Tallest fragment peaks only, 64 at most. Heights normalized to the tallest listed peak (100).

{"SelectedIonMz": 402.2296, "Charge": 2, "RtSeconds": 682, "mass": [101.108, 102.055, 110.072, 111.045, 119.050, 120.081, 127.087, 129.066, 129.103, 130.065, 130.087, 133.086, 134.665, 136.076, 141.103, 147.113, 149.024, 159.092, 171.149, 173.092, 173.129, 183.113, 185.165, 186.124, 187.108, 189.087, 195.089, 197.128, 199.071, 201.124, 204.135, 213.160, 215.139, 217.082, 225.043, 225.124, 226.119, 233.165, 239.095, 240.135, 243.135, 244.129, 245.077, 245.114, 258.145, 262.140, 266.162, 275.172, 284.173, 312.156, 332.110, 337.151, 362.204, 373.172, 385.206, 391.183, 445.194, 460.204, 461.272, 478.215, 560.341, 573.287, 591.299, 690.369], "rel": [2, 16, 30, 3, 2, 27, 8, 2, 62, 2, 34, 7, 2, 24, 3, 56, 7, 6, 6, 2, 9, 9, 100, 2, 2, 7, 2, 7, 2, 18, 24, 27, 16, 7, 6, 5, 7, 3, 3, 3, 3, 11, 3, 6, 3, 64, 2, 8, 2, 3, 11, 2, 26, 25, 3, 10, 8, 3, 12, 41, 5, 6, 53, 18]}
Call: IVLSEDK
Confidence in the match: 99%
Other candidates: nothing close
Precursor error: +1.3 ppm
Explained intensity: 68%
Bond coverage: 6 of 6
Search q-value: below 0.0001
Order taken from the database: none
Interpreted peaks:
ion	m/z
a2	185.165
y2	262.140
y1-H2O	129.103
y1	147.113
y5	591.299
y4	478.215
y1-NH3	130.087
b2	213.160
y3-H2O	373.172
int LS	201.124
y6	690.369
imm. E	102.055
int SED	332.110
y2-H2O	244.129
y3	391.183
int LS-H2O	183.113
int LS-CO	173.129
int LSED	445.194
int SE-CO	189.087
int SE	217.082
y5-H2O	573.287
y2-NH3	245.114
int ED	245.077
y4-H2O	460.204
imm. K	101.108
int SE-H2O	199.071

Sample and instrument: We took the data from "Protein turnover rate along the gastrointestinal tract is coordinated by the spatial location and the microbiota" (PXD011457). The origin of the sample is Mus musculus. Sample conditions: fraction: SAX fraction pH 3. The protease here was trypsin. Fragmented by HCD.